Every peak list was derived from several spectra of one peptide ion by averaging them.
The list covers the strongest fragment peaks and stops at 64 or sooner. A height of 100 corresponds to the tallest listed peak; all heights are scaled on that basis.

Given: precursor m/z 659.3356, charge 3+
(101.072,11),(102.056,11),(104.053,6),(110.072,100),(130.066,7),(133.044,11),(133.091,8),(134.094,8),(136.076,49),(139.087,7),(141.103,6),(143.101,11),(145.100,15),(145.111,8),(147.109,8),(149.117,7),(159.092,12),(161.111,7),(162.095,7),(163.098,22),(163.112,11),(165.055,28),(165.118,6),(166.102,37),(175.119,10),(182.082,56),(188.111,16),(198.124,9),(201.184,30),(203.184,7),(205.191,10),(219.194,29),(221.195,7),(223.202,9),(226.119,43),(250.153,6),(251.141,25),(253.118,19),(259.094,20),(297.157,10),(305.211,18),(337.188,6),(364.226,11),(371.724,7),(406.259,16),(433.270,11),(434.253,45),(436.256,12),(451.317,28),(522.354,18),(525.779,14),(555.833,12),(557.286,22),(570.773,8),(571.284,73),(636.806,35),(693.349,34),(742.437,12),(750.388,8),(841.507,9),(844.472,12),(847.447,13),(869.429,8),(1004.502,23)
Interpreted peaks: 101.072 (Q immonium); 102.056 (E immonium); 104.053 (M immonium); 110.072 (H immonium); 133.044 (C(cam) immonium); 136.076 (Y immonium); 182.082 (y1); 198.124 (internal-PQ-CO); 226.119 (internal-PQ); 253.118 (y2); 297.157 (internal-PQA); 305.211 (whole tag); 406.259 (a1); 434.253 (b1); 571.284 (b7^2+); 636.806 (b8^2+); 693.349 (b9^2+); 844.472 (b5); 1004.502 (b6)
Shortlist: {"[iTRAQ8plex]-EPIAEC[Carbamidomethyl]HMLLPQAY": 0.99}
Mods: an iTRAQ 8-plex tag on the N-terminus and carbamidomethylation on C6 | Calculated monoisotopic mass: 1974.9850 Da | Protein match: Elongation factor 4 (lepA, P60785) | Protein positions: 401-414

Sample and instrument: The sample was obtained from Escherichia coli. Fragmentation was carried out by HCD.